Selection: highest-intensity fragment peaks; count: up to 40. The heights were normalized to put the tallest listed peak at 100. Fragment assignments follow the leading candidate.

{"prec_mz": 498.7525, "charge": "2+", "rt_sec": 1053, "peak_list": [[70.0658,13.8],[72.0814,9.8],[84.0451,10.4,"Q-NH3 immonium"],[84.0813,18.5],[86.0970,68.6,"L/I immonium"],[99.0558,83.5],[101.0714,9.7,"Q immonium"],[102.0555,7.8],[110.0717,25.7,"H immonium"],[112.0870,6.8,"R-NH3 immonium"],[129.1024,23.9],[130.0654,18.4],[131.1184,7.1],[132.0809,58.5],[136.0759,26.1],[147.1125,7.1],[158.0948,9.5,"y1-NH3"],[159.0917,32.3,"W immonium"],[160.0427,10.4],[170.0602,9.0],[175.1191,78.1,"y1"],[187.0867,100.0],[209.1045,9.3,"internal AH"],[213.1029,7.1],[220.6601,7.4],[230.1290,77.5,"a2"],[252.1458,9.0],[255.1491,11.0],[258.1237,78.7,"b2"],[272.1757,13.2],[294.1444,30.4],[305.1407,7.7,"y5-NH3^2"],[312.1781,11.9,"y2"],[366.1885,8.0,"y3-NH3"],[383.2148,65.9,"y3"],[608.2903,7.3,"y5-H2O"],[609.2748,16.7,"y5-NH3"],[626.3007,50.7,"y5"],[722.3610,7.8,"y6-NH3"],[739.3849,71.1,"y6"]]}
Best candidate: AWLQDAHR (confident, 99%)
Modified residues: none; Precursor error: -3.3 ppm; Bonds covered: 5 of 7

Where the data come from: Digestion enzyme: trypsin. Instrument used: Q Exactive HF. Fragmentation used: HCD.